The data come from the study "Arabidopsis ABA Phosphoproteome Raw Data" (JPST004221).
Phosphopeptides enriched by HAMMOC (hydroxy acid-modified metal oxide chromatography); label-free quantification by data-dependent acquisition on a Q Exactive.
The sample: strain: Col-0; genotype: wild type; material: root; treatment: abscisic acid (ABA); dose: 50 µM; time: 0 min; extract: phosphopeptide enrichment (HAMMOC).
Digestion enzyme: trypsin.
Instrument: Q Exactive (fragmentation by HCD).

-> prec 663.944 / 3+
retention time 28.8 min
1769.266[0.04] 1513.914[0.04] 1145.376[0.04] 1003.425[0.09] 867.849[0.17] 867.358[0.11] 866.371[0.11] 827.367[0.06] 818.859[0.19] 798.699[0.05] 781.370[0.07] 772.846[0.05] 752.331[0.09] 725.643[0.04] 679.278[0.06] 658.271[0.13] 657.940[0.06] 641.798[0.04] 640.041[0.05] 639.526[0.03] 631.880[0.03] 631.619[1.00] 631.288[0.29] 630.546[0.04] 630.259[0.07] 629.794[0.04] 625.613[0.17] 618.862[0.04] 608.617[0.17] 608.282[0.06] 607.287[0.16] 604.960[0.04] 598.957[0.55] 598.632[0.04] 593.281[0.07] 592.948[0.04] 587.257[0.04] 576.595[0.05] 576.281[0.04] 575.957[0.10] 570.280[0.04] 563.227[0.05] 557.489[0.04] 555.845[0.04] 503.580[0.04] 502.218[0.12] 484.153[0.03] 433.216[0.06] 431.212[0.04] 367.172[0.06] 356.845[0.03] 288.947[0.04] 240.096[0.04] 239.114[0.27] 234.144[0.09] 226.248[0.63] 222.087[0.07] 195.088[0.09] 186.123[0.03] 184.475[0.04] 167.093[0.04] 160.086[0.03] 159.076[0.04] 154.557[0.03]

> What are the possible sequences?
1) THQENS(ph)PIHNFGDGNSR - 99%

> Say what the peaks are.
| m/z | ion |
|---|---|
| 433.216 | y4 |
| 752.331 | y7 |
| 866.371 | y8 |
| 1003.425 | y9 |
| 502.218 | y9++ |
| 607.287 | y11++ |
| 630.259 | y16+++ |
| 239.114 | b2 |
| 367.172 | b3 |
| 587.257 | y6-H2O |
| 641.798 | y12-H3PO4++ |
| 827.367 | y15-H3PO4++ |
| 867.358 | y15-H2O++ |
| 867.849 | y15-NH3++ |
| 240.096 | b4-NH3++ |
| 679.278 | b6-H3PO4 |
| 631.288 | prec-H3PO4+++ |
| 657.940 | prec-H2O+++ |
| 658.271 | prec-NH3+++ |